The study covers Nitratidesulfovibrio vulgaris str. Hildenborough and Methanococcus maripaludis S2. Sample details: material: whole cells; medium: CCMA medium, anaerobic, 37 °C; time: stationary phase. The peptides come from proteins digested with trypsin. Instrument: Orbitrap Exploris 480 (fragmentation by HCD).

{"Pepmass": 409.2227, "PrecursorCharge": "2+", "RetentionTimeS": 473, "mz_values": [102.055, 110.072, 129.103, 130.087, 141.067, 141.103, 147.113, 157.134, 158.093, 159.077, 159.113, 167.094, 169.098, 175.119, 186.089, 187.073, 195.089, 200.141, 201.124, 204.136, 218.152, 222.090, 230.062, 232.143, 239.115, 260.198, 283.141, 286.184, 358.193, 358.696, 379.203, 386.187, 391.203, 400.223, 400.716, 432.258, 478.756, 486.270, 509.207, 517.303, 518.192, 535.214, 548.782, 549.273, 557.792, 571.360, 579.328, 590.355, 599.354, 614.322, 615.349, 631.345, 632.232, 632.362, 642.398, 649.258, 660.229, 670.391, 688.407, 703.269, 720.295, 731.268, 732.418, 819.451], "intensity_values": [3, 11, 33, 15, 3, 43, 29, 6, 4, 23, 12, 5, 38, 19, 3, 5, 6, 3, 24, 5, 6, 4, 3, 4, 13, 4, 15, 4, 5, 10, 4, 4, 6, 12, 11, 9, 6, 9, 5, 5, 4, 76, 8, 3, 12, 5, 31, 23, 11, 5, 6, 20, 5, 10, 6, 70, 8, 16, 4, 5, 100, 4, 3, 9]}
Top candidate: THFVASR
Confidence: 0.90
Calculated mass: 816.4242 Da | Error: +8.1 ppm | Matched intensity: 12% | Cleavages seen: 4 of 6 | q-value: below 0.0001 | Protein: Amino acid ABC transporter, permease protein, His/Glu/Gln/Arg/opine family (DVU_0387, Q72F28) | Observed mass: 816.431 Da
Fragment assignments: 175.12 is y1, 432.26 is y4, 579.33 is y5, 358.70 is y6²⁺, 239.12 is b2, 386.19 is b3, 158.09 is y1-NH3, 358.19 is a3, 110.07 is H immonium